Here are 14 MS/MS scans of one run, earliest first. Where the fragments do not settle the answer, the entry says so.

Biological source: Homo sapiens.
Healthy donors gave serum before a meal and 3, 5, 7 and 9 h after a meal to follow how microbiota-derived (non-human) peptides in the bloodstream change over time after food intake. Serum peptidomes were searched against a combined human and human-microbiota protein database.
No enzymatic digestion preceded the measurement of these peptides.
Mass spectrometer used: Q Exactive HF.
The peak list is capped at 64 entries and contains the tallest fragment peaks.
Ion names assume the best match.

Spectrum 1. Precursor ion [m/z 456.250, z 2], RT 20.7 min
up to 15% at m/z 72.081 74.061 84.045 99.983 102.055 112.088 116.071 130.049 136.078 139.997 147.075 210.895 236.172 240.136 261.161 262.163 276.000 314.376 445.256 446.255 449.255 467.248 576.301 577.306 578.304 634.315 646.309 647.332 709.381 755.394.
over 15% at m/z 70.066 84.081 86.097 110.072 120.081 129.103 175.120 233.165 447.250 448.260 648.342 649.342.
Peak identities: -
Best match: not identified

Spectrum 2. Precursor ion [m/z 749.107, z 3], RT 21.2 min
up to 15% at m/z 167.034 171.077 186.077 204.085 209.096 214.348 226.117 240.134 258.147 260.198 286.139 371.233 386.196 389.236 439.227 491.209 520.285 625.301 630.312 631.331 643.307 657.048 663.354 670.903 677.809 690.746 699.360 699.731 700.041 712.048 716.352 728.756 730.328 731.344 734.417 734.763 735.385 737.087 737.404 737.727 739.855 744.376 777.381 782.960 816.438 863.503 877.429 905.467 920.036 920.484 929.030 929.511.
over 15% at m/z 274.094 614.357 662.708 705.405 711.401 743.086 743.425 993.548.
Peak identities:
260.198,y2 +KL
389.236,y3 +E
520.285,y4 +M
371.233,b3 +TLR
614.357,b5 +KD
670.903,b11^2
863.503,b14^2 +EKK
929.030,b15^2 +M
993.548,b16^2 +E
631.331,y5-NH3
929.511,y15-NH3^2
920.036,b15-H2O^2
743.086,p-H2O^3
743.425,p-NH3^3
Best match: TLRKDKTLLRDEKKMEKL
Assignment confidence: 90%

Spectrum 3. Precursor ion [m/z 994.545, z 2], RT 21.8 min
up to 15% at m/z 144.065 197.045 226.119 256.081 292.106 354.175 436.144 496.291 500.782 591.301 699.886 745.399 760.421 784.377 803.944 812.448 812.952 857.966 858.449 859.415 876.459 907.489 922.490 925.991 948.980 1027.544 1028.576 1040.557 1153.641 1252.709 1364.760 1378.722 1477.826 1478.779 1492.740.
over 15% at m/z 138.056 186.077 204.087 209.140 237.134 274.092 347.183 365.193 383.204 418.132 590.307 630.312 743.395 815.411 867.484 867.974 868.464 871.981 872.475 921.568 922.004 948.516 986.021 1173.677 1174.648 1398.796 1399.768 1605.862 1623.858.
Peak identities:
383.204,y3 +HVQ
496.291,y4 +L
948.516,y8
1173.677,y10 +PK
1398.796,y12 +PQ
699.886,y12^2
812.448,y14^2 +PQ
237.134,b2 +HV
365.193,b3 +Q
590.307,b5 +PQ
815.411,b7 +PQ
1040.557,b9 +PK
1364.760,b12 +PQV
1605.862,b14 +QL
871.981,b15^2 +H
803.944,y14-NH3^2
867.974,y15-NH3^2
347.183,b3-H2O
209.140,a2
986.021,p-NH3^2
226.119,internal QP
354.175,internal QPQ
812.952,y14^2 iso1
872.475,b15^2 iso1
Best match: HVQPQPQPKPQVQLHVQ
Assignment confidence: 99%

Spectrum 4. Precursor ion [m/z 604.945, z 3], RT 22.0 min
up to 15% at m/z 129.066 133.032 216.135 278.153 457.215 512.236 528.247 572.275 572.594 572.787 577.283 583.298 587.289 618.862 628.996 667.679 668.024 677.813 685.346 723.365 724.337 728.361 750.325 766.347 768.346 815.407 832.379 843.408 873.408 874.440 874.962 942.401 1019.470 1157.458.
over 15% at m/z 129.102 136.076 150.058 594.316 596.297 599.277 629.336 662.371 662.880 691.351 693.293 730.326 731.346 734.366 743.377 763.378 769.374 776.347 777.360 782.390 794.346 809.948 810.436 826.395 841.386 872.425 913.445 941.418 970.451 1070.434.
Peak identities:
150.058,y1 +M
278.153,y2 +K
528.247,y4 +SY
743.377,y6 +SK
872.425,y7 +E
1019.470,y8 +F
693.293,b6
794.346,b7 +T
941.418,b8 +F
1070.434,b9 +E
768.346,b13^2
832.379,b14^2 +K
776.347,b7-H2O
677.813,b12-H2O^2
766.347,a7
599.277,p-NH3^3
136.076,immonium Y
Best match: YNRGDSTFESKSYKM
Assignment confidence: 99%

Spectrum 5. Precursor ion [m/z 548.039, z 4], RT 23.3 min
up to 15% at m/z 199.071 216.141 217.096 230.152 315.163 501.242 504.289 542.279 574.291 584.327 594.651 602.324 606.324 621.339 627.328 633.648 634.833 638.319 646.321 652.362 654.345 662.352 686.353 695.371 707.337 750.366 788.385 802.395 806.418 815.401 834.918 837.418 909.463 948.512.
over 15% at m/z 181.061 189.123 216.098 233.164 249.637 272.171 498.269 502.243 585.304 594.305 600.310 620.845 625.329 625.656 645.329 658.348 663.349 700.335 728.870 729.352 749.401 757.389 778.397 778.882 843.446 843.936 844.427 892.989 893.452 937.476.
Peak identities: -
Best match: unknown

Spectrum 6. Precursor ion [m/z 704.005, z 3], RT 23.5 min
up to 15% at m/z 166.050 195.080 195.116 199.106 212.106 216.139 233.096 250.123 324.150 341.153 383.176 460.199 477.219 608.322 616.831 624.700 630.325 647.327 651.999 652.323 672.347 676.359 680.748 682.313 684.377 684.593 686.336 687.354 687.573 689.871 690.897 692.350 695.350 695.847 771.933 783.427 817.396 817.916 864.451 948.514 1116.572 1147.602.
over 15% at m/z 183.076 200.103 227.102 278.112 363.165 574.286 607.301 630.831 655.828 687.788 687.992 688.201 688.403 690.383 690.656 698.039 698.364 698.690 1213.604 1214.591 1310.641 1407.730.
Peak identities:
1213.604,y10
607.301,y10^2
1310.641,y11 +P
655.828,y11^2
817.396,y14^2 +PEP
200.103,b2 +AQ
363.165,b3 +Y
477.219,b4 +N
647.327,y11-NH3^2
695.350,y12-H2O^2
695.847,y12-NH3^2
183.076,b2-NH3
Best match: AQYNPEPPPPRTHYSNIE
Assignment confidence: 90%

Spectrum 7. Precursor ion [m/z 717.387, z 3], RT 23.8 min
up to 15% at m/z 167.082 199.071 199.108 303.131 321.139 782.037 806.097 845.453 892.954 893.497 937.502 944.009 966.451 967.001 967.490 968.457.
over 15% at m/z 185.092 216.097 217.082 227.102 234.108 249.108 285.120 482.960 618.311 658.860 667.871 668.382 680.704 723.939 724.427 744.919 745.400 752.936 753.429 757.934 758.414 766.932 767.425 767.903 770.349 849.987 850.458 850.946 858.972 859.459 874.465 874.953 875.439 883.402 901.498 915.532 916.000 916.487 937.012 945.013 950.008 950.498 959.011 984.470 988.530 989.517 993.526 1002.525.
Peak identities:
234.108,y2 +SQ
321.139,y3 +S
618.311,y6 +PSL
667.871,b13^2
766.932,b15^2 +PT
858.972,b17^2 +PS
959.011,b19^2 +LS
1002.525,b20^2 +S
216.097,y2-H2O
217.082,y2-NH3
303.131,y3-H2O
988.530,y20-H2O^2
658.860,b13-H2O^2
757.934,b15-H2O^2
758.414,b15-NH3^2
850.458,b17-NH3^2
950.008,b19-H2O^2
950.498,b19-NH3^2
993.526,b20-H2O^2
Best match: RPPHGPPRPGALTPTPSLSSQ
Assignment confidence: 90%

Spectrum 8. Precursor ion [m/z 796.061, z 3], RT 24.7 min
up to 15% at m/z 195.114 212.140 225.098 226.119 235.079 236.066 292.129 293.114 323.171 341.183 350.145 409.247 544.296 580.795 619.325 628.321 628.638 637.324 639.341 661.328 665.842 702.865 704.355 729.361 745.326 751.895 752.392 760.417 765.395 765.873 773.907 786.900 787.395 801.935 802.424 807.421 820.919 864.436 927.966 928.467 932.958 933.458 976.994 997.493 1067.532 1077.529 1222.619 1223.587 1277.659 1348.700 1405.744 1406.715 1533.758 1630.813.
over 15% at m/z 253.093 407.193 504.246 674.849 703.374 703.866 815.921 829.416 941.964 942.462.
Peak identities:
407.193,y3 +PQY
504.246,y4 +P
729.361,y6 +PQ
1067.532,y18^2
253.093,b2 +DH
350.145,b3 +P
661.328,b6 +PTL
765.395,b13^2
829.416,b14^2 +Q
941.964,b16^2 +PQ
292.129,y2-H2O
293.114,y2-NH3
235.079,b2-H2O
932.958,b16-H2O^2
933.458,b16-NH3^2
225.098,a2
195.114,internal PP
226.119,internal QP
323.171,internal PQP
409.247,internal PPTL
942.462,b16^2 iso1
Best match: DHPPTLPLQQHQHQPQPPQY
Assignment confidence: 90%

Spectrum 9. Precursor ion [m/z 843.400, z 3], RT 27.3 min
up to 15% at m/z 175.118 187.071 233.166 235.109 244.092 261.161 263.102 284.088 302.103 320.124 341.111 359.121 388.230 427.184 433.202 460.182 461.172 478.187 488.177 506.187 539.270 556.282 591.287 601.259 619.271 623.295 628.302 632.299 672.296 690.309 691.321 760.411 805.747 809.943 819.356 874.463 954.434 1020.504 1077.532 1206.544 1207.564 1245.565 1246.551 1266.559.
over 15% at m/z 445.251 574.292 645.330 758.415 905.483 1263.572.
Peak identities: -
Best match: no peptide assigned

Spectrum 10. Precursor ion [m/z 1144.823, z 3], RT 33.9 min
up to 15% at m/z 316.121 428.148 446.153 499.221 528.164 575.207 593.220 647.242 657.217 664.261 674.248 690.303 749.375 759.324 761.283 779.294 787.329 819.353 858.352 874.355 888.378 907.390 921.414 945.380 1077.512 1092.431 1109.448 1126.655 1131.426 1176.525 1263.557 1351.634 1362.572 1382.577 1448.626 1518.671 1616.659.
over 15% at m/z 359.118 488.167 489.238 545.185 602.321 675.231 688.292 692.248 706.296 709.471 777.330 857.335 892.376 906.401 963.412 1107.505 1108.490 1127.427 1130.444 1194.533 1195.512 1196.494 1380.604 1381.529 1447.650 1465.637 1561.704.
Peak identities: -
Best match: no peptide assigned

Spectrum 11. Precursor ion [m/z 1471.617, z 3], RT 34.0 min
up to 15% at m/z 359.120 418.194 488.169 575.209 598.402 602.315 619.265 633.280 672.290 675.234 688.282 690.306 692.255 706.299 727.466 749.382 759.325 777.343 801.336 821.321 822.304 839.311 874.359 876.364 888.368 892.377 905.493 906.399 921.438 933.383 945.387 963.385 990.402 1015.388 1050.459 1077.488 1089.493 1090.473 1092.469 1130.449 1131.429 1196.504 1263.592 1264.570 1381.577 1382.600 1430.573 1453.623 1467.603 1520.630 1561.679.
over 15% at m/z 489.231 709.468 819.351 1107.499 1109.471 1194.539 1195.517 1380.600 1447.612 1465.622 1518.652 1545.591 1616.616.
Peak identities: -
Best match: unknown

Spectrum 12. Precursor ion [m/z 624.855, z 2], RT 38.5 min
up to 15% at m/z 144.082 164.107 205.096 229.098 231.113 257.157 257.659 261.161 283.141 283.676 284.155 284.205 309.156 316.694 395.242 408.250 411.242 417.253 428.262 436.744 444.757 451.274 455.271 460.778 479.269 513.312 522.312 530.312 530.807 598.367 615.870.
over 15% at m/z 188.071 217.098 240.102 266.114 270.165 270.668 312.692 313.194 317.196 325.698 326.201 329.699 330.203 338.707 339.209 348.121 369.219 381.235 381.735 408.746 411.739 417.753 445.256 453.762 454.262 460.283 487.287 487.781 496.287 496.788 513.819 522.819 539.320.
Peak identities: -
Best match: no peptide assigned

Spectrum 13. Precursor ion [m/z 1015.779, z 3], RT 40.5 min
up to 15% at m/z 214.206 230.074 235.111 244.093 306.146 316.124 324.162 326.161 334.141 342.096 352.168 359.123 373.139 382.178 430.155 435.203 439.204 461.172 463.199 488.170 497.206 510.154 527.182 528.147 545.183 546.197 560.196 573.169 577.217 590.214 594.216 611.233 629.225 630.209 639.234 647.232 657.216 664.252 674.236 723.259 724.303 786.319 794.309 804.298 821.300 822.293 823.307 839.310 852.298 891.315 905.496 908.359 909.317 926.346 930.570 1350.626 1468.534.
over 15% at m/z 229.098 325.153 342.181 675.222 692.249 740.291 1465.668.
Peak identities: -
Best match: unidentified

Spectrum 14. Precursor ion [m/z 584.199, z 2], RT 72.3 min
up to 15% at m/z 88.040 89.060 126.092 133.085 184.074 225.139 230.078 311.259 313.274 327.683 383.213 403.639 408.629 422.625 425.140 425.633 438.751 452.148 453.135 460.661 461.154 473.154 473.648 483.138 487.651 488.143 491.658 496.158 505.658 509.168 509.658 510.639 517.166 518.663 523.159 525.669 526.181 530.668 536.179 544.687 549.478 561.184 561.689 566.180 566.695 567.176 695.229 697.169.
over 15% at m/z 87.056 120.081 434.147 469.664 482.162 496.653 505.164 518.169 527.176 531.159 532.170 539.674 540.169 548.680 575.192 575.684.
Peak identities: -
Best match: unknown